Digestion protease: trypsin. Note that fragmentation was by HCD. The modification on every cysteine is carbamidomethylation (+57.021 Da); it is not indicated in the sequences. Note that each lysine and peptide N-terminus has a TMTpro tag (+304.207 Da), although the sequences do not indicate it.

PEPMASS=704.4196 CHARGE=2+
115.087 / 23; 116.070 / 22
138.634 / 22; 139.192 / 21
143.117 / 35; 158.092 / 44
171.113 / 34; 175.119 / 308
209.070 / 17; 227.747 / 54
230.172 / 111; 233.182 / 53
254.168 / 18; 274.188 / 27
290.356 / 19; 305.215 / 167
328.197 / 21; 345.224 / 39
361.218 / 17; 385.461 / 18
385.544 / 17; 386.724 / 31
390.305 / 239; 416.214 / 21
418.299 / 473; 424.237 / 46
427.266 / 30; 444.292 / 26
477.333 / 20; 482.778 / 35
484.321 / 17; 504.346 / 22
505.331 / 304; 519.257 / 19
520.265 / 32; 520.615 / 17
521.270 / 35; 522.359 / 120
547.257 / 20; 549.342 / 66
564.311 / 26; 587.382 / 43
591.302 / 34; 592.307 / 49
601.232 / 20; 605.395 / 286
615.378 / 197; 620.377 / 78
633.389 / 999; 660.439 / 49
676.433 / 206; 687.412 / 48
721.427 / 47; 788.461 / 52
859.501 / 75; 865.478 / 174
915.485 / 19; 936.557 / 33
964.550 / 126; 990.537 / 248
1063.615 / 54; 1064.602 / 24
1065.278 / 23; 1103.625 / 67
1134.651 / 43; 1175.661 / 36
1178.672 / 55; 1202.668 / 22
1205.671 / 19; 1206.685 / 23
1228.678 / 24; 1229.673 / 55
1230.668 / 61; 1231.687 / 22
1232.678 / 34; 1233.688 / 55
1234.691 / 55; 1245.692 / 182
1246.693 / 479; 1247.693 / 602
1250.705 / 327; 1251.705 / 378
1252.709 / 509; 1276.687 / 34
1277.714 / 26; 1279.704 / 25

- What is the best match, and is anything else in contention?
  #1 IMATSGVVAVR, probability 0.99

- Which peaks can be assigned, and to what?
  158.092 = y1-NH3 | 175.119 = y1 | 274.188 = y2 | 305.215 = whole tag | 328.197 = y3-NH3 | 345.224 = y3 | 390.305 = a1 | 418.299 = b1 | 427.266 = y4-NH3 | 444.292 = y4 | 549.342 = b2 | 620.377 = b3 | 687.412 = y7 | 721.427 = b4 | 788.461 = y8 | 859.501 = y9 | 865.478 = b6 | 936.557 = a7 | 964.550 = b7 | 990.537 = y10 | 1063.615 = b8 | 1134.651 = b9

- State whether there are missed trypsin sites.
  None were missed.

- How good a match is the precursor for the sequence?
  Error +0.5 ppm vs. calculated m/z 704.4193.

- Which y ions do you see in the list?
  y1, y2, y3, y4, y7, y8, y9 and y10.